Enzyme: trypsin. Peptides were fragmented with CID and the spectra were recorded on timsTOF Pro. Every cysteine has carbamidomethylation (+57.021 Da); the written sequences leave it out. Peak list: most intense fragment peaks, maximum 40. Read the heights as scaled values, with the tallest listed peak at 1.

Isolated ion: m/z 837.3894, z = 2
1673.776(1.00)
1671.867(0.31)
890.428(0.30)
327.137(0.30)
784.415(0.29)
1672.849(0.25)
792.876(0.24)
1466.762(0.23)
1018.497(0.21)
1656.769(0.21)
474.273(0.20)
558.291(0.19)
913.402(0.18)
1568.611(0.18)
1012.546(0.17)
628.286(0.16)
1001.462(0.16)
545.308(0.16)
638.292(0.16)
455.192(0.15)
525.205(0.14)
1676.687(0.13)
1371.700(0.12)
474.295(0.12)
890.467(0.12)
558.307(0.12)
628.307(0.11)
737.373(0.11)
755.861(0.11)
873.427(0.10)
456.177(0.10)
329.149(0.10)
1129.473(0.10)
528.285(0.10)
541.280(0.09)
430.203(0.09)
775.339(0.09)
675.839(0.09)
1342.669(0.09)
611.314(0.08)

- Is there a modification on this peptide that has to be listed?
  No, there is none to report.

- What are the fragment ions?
  y4+ 474.273
y5+ +A 545.308
y8+ +ESE 890.428
y9+ +Q 1018.497
y13++ 755.861
b2+ +YY 327.137
b3+ +E 456.177
b7+ 913.402
b9+ +SE 1129.473
b13++ 792.876
y3-NH3+ 329.149
y5-NH3+ 528.285
y9-NH3+ 1001.462
b4-H2O+ 525.205
b5-H2O+ 638.292
prec+ 1673.776

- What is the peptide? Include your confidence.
  YYESLQESEAKQQA
Assignment confidence: confident, 99%

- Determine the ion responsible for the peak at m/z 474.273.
  Ion y4+ is the peak at m/z 474.273: the last 4 residues (KQQA), charge 1+.

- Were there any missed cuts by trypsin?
  missed=1; after K11.

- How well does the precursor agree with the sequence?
  By calculation the m/z is 837.3863, which means an error of +3.7 ppm.